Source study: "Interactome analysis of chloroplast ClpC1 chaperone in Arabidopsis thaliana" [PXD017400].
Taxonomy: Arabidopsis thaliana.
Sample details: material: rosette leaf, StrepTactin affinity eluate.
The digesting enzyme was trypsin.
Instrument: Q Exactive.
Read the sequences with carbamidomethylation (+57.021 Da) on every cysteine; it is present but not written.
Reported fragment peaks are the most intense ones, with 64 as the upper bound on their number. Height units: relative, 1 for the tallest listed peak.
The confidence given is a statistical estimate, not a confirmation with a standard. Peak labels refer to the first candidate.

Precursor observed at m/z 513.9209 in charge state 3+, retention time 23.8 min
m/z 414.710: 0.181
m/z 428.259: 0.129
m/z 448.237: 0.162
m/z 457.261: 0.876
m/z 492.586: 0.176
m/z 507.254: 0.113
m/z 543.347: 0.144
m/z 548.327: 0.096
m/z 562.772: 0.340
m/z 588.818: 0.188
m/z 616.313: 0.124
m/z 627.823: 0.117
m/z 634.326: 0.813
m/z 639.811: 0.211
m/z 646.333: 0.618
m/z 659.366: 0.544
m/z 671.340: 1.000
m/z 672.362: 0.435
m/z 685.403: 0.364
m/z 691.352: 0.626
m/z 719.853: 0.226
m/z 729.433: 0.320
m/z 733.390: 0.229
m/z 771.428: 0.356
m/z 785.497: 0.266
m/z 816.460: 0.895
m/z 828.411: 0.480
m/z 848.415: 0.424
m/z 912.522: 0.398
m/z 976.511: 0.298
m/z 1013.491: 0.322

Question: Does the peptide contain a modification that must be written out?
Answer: Yes, this peptide has oxidation on M2.

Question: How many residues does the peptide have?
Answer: Residue count: 13.

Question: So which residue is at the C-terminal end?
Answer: Lysine, symbol K.

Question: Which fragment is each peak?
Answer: {"y5": 634.326, "y11++": 646.333, "y7": 848.415, "y8": 976.511, "y6": 733.390, "y12++": 719.853, "y10++": 588.818, "precursor-CH4SO+++": 492.586, "y4": 448.237, "y5-H2O": 616.313}

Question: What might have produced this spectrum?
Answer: TM[Oxidation]DTVKDVWETAK (almost certain)

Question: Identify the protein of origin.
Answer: Late embryogenesis abundant protein (LEA) family protein (AXX17_At5g42430, A0A178UQA5), residues 282 to 294 (shared; other genes: 2).

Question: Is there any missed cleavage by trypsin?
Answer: Count: 1. Location: after K6.